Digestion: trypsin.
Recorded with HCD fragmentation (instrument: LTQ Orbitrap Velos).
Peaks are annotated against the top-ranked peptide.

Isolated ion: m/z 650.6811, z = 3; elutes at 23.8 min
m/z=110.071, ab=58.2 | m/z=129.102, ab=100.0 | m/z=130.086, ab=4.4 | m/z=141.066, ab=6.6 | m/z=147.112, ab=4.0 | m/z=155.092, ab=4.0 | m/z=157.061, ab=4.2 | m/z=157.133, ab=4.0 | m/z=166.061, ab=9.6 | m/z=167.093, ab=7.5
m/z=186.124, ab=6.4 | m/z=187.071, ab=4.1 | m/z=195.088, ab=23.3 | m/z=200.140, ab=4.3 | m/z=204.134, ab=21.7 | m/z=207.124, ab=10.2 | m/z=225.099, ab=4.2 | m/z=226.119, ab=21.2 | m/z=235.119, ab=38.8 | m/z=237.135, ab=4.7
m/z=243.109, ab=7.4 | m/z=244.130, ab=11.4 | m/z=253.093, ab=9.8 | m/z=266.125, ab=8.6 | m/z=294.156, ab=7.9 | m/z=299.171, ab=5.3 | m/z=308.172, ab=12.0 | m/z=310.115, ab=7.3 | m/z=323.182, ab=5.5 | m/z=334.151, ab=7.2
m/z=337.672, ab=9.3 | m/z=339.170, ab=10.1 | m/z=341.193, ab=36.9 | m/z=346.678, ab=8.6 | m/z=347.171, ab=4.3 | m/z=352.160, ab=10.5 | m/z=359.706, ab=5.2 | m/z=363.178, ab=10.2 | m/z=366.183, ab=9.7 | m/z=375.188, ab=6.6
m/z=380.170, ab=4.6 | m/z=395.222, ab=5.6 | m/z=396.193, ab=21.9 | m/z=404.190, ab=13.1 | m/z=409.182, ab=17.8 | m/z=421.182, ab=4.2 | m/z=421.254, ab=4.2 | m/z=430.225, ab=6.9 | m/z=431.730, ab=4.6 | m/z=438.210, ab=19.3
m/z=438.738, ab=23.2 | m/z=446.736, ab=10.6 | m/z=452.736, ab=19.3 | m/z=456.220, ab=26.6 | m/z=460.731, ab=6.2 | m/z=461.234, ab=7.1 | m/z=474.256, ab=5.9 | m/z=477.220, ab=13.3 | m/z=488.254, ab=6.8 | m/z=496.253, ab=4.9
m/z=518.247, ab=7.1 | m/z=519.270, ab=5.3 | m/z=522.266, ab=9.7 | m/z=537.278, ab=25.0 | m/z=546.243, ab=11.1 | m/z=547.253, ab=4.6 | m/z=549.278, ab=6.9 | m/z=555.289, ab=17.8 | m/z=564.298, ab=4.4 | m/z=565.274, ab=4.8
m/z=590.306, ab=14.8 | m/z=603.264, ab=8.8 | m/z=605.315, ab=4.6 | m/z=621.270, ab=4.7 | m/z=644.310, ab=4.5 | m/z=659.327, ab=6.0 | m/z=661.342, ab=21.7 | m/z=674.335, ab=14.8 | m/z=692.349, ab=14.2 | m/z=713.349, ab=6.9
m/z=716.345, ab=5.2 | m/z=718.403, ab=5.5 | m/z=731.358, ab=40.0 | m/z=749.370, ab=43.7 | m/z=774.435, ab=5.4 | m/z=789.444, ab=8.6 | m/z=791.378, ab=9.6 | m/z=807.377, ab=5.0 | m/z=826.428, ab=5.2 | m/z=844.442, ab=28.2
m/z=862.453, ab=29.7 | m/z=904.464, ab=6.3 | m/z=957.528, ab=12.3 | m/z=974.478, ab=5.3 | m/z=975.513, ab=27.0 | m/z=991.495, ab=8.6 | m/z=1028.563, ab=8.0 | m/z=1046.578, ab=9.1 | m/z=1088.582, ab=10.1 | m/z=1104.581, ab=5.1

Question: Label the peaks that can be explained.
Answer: 147.112 y1 +K, 204.134 y2 +G, 341.193 y3 +H, 456.220 y4 +D, 555.289 y5 +V, 692.349 y6 +H, 346.678 y6²⁺, 749.370 y7 +G, 375.188 y7²⁺, 862.453 y8 +I, 431.730 y8²⁺, 1046.578 y10 +AI, 187.071 b2 +AD, 549.278 b5 +KPH, 339.170 b6²⁺ +Q, 791.378 b7 +N, 396.193 b7²⁺, 904.464 b8 +L, 452.736 b8²⁺, 488.254 b9²⁺ +A, 1088.582 b10 +I, 129.102 y1-H2O, 130.086 y1-NH3, 186.124 y2-H2O, 323.182 y3-H2O, 438.210 y4-H2O, 537.278 y5-H2O, 674.335 y6-H2O, 337.672 y6-H2O²⁺, 731.358 y7-H2O, 366.183 y7-H2O²⁺, 844.442 y8-H2O, 957.528 y9-H2O, 1028.563 y10-H2O, 659.327 b6-H2O, 975.513 precursor²⁺, 167.093 int GH-CO, 195.088 int GH, 207.124 int PH-CO, 225.099 int DH-CO, 235.119 int PH, 237.135 int HV, 243.109 int QN, 244.130 int DK, 253.093 int DH, 266.125 int HQ, 294.156 int GHV, 299.171 int NLA, 308.172 int IGH, 310.115 int DHG, 352.160 int HVD, 363.178 int PHQ, 380.170 int HQN, 409.182 int GHVD, 421.254 int IIGH, 477.220 int PHQN, 590.306 int PHQNL, 661.342 int PHQNLA, 110.071 imm. H

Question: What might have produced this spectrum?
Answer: ADKPHQNLAIIGHVDHGK
P(correct): 0.99

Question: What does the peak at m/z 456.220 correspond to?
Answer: What appears at m/z 456.220 is y4, namely the last 4 residues (DHGK), charge 1+.

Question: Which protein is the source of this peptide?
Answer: Elongation factor 1-alpha (tef1a2, D4GWR0), residues 2 to 19.